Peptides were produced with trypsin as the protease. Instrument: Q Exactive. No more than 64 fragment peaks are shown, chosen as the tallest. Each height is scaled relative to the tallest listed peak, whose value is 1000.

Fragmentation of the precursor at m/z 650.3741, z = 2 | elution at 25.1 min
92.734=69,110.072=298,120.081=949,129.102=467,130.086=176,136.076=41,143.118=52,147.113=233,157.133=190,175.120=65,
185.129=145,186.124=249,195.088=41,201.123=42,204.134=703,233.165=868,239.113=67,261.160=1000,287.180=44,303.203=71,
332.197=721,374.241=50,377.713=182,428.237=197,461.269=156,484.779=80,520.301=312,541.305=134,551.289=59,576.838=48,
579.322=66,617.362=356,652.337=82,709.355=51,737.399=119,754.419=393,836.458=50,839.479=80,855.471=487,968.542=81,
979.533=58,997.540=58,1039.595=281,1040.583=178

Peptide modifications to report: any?
No modification to report.

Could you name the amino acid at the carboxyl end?
It is lysine (K).

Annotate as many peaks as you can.
| m/z | ion |
|---|---|
| 110.072 | imm(H) |
| 120.081 | imm(F) |
| 129.102 | y1-H2O |
| 130.086 | y1-NH3 |
| 147.113 | y1 |
| 157.133 | int(LA-CO) |
| 185.129 | int(LA) |
| 186.124 | y2-H2O |
| 195.088 | int(HG) |
| 204.134 | y2 |
| 233.165 | a2 |
| 239.113 | int(TH) |
| 261.160 | b2 |
| 303.203 | y3 |
| 332.197 | b3 |
| 374.241 | y4 |
| 377.713 | y8++ |
| 428.237 | y9++ |
| 461.269 | y5 |
| 484.779 | y10++ |
| 520.301 | y11++ |
| 576.838 | y12++ |
| 617.362 | y7 |
| 737.399 | y8-NH3 |
| 754.419 | y8 |
| 839.479 | b8 |
| 855.471 | y9 |
| 968.542 | y10 |
| 979.533 | b10-H2O |
| 997.540 | b10 |
| 1039.595 | y11 |

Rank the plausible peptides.
FLAITHGVSAVGK
Confidence in the match: almost certain

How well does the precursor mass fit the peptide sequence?
Expected m/z 650.3746; deviation -0.8 ppm.

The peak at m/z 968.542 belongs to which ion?
You are looking at y10 at m/z 968.542, which corresponds to the last 10 residues (ITHGVSAVGK), charge 1+.